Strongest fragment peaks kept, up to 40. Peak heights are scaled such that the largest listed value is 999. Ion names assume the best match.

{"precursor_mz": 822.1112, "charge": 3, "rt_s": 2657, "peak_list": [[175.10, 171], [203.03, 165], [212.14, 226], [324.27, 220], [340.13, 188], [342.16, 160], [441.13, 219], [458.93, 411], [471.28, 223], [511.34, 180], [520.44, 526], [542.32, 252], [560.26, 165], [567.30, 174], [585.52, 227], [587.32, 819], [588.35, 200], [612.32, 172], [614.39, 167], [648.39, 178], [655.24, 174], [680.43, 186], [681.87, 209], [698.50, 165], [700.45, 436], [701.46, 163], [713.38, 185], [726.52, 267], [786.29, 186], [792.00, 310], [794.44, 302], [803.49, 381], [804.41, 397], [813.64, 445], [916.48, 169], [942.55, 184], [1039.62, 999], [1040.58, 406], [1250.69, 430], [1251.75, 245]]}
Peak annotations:
mz,ion
587.32,y(5)
700.45,y(6) +L
813.64,y(7) +I
942.55,y(8) +E
1039.62,y(9) +P
520.44,y(9)^2
1250.69,y(11) +PN
203.03,b(2) +MA
698.50,b(7)
916.48,b(9) +FA
458.93,b(9)^2
713.38,b(14)^2
567.30,b(6)-18
680.43,b(7)-18
175.10,a(2)
588.35,y(5) iso1
701.46,y(6) iso1
1040.58,y(9) iso1
1251.75,y(11) iso1
Possible identities:
#1 MAATPIIFALANPNPEILPEDVK (90%)
PTMs: none
Monoisotopic mass: 2463.3083 Da
Matched intensity: 57%
Observed mass: 2463.312 Da
Stretches of unproven order: M1-A2, A3-I7, F8-A9, L10-N12, P13-N14, P19-K23

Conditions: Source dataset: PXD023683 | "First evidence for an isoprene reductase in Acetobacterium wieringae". Recorded for this sample: organism: enrichment culture (Acetobacterium wieringae and Comamonas sp.); material: cells; medium: H2/bicarbonate minimal medium; treatment: no isoprene; time: 10 days. The proteins underwent trypsin digestion. Instrument and fragmentation method: Orbitrap Fusion Lumos, HCD. Fragment m/z values are accurate only to about 0.5.